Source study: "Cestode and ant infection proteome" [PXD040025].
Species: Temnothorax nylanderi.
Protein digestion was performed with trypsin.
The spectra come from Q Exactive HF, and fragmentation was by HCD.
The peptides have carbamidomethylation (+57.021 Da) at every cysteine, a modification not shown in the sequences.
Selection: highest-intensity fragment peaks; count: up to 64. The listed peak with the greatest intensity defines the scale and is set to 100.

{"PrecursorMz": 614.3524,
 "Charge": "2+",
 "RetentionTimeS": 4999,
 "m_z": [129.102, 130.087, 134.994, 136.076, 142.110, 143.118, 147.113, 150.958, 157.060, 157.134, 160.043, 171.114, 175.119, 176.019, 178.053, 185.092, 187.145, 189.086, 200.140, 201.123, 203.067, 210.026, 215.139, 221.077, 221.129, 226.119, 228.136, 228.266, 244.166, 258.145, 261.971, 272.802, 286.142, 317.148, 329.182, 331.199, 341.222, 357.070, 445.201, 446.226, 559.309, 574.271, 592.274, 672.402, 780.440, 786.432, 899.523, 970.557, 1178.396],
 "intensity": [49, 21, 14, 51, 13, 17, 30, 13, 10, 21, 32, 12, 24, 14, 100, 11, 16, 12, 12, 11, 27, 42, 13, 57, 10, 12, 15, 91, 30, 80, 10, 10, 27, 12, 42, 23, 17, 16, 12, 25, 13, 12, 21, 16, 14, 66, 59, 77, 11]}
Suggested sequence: SGIAINLIDSPK
Probability: 0.99
Theoretical neutral mass: 1226.6871 Da
Precursor mass error: +2.6 ppm
Backbone bonds with an ion: 8 of 11
Peak assignments: 258.145 (b3), 970.557 (y9), 786.432 (y7), 899.523 (y8), 129.102 (y1-H2O), 329.182 (b4), 244.166 (y2), 147.113 (y1), 446.226 (y4), 331.199 (y3), 130.087 (y1-NH3), 341.222 (int(INL)), 559.309 (y5)